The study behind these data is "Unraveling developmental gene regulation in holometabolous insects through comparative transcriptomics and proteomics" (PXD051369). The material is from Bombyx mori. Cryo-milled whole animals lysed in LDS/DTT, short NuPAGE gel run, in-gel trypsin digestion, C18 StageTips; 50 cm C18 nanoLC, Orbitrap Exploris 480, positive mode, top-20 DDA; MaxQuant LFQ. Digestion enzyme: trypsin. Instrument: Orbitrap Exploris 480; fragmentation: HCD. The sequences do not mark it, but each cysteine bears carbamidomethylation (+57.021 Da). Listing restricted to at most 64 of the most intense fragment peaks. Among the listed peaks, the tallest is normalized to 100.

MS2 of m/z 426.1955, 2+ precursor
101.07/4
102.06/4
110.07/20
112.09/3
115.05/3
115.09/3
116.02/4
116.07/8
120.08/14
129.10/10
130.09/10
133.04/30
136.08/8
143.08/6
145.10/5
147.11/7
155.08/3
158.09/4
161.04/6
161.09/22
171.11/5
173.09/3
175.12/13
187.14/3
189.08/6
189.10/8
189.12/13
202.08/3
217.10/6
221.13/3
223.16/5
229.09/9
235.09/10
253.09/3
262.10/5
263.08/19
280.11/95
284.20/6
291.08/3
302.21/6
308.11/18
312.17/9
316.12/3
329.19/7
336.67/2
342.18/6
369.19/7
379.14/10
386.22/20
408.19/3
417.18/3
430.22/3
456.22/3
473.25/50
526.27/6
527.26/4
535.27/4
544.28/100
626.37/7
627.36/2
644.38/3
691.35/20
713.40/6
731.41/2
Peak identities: y1 175.12, y3 329.19, y4 386.22, y5 473.25, y6 544.28, y7 691.35, b2 308.11, b3 379.14, y1-NH3 158.09, y3-NH3 312.17, y4-NH3 369.19, y5-NH3 456.22, y6-H2O 526.27, y6-NH3 527.26, a1 133.04, a2 280.11, internal-GP 155.08, immonium R-NH3 112.09, immonium F 120.08
Suggested sequence: CFASGPGR
Chance of being right: 99%
Mods: only the fixed ones; Chemical formula: C35H54N12O11S; Calculated monoisotopic mass: 850.3756 Da; Error: +1.0 ppm; Intensity explained: 60%; Precursor neutral mass: 850.376 Da; Residues the ladder does not order: P6-G7